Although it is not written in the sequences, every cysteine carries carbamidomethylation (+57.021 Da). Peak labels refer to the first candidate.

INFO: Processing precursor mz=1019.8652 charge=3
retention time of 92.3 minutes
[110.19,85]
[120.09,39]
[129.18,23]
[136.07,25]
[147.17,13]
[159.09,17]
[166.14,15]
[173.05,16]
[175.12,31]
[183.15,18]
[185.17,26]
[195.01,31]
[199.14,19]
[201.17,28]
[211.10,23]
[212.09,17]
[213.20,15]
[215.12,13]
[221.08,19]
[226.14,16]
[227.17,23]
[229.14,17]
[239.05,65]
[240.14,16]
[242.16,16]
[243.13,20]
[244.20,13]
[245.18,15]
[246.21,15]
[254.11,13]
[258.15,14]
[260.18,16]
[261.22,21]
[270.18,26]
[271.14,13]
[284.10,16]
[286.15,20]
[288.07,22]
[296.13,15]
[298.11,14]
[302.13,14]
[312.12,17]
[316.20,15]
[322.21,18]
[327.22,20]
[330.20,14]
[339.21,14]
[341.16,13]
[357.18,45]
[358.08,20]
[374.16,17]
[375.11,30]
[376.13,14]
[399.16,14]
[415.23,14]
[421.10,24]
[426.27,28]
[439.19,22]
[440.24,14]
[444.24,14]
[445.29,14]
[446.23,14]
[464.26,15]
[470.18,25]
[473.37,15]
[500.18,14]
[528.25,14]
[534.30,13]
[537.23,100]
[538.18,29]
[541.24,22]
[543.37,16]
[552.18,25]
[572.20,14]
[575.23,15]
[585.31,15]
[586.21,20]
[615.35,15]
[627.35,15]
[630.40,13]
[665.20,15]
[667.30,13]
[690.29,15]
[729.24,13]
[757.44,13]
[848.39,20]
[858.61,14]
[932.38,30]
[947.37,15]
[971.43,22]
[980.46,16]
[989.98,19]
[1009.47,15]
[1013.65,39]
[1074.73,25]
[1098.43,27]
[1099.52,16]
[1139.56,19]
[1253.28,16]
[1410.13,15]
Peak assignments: y1+ 175.12; y5+ 537.23; y10+ 1098.43; y17++ 932.38; y18++ 989.98; y21++ 1139.56; y26++ 1410.13; b2+ 239.05; b4+ 439.19; b5+ 552.18; b19++ 1009.47; b2-H2O+ 221.08; b5-H2O+ 534.30; a2+ 211.10; a3+ 312.12; b9+ or b18++ 980.46; prec-H2O+++ 1013.65; immonium H 110.19; immonium F 120.09; immonium Y 136.07; y5+ isotope 538.18; y10+ isotope 1099.52
Proposed peptide: HTTVLLDEAVN[Deamidated]GLNIRPDGIYIDGTFGR
Est. probability: 80%
Alternatives: HTTVLLDEAVNGLNIRPDGIYIDGTFGR isolated at M+1 (5%)
Measured neutral mass: 3056.574 Da

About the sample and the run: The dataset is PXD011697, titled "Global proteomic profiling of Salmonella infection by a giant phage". The sample was obtained from Salmonella phage SPN3US. The study asks whether mass spectrometry can characterise the proteome of the giant Salmonella phage SPN3US during liquid infection of Salmonella Typhimurium. Cultures were infected with phage or mock-infected with buffer and sampled at several time points after infection. Whole-cell proteins were separated by SDS-PAGE and each lane was cut into slices for LC-MS/MS. Recorded for this sample: material: cells; medium: M9CA medium with glucose. The enzyme used for digestion was trypsin. Acquired on Orbitrap Fusion Lumos. Fragment masses are of low resolution, good to about 0.5 m/z.